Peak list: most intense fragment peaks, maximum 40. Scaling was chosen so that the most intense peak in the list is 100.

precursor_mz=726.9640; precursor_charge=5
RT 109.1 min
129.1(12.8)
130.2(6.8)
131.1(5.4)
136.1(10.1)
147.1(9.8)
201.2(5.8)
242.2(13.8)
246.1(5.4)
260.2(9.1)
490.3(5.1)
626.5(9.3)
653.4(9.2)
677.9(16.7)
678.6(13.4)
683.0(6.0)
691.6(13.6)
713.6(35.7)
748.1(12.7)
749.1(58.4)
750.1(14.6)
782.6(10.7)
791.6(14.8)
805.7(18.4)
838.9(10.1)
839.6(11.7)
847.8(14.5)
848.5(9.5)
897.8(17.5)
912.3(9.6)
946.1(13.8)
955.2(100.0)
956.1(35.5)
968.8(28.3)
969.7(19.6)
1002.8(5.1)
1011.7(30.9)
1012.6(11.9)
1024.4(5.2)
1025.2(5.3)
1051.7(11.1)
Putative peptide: DGVEDHSPLMYHISLVDLLAACAEGKNVYTEIK
Estimated confidence: secure, 99%
Mass error: +2.5 ppm | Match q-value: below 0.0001 | Neutral mass: 3629.784 Da
Ion assignments: 129.1 [y1-H2O], 136.1 [immonium Y], 147.1 [y1], 201.2 [b4++], 242.2 [y2-H2O], 246.1 [y4++], 260.2 [y2], 490.3 [y4], 626.5 [y11++], 653.4 [y5], 677.9 [y12++], 691.6 [b12++], 748.1 [b13++], 749.1 [y14++], 791.6 [b14++], 805.7 [y15++], 847.8 [b15++], 897.8 [b16++], 946.1 [b17-H2O++], 955.2 [b17++], 968.8 [y18++], 1002.8 [b18-H2O++], 1011.7 [b18++], 1051.7 [y9]

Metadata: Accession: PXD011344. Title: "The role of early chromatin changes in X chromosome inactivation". Organism of origin: Mus musculus. Sample details: strain: TX1072 female embryonic stem cell line or derived clone; material: embryonic stem cell nuclear extract; extract: anti-FLAG immunoprecipitation, on-bead digest. Peptides were generated by digestion with trypsin. The fragmentation method was HCD, and the measurements were made on Orbitrap Fusion. The fragment scans are low resolution (about ±0.5 m/z).